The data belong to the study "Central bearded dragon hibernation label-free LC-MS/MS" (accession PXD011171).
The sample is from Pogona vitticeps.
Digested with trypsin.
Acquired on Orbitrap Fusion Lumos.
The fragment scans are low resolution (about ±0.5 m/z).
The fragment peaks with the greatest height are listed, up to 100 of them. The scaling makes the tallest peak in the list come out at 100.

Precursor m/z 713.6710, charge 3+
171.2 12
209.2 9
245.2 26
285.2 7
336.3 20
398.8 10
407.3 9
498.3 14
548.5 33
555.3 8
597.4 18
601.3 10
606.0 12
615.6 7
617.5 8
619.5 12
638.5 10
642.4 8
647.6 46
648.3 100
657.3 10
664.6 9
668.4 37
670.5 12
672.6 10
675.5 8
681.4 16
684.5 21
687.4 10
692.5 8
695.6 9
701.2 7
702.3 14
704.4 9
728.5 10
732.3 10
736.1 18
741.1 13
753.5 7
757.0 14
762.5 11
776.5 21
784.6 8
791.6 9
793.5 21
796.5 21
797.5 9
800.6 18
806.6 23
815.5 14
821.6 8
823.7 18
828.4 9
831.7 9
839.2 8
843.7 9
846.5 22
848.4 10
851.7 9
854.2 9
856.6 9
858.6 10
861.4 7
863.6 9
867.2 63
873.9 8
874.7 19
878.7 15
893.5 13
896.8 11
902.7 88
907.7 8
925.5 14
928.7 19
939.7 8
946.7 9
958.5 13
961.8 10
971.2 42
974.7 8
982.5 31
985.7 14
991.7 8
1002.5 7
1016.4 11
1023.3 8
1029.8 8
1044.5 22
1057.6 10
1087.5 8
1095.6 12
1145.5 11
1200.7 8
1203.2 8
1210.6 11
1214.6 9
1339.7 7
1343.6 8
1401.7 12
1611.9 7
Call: VVHAFDMEDLGEKAVYC[Carbamidomethyl]R (very high)
Modifications: carbamidomethylation on C17
Formula: C93H143N25O29S2
Explained intensity: 41%
Bond coverage: 14 of 17
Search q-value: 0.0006
Protein: CDGSH iron-sulfur domain-containing protein 1 (CISD1, A0A6J0SYN8)
Location: 56-73
Organism: Pogona vitticeps
Measured neutral mass: 2137.991 Da
Ion assignments: 171.2 = a2 | 336.3 = b3 | 407.3 = b4 | 498.3 = y3 | 548.5 = y9 2+ | 597.4 = y4 | 606.0 = y10 2+ | 647.6 = y16 3+ | 668.4 = y5 | 670.5 = y11 2+ | 672.6 = b12 2+ | 736.1 = y12 2+ | 784.6 = y13-H2O 2+ | 793.5 = y13 2+ | 796.5 = y6 | 797.5 = y6 13C | 821.6 = b15 2+ | 867.2 = y14 2+ | 902.7 = y15 2+ | 925.5 = y7 | 971.2 = y16 2+ | 982.5 = y8 | 1044.5 = b9 | 1095.6 = y9 | 1210.6 = y10 | 1214.6 = b11 | 1339.7 = y11 | 1343.6 = b12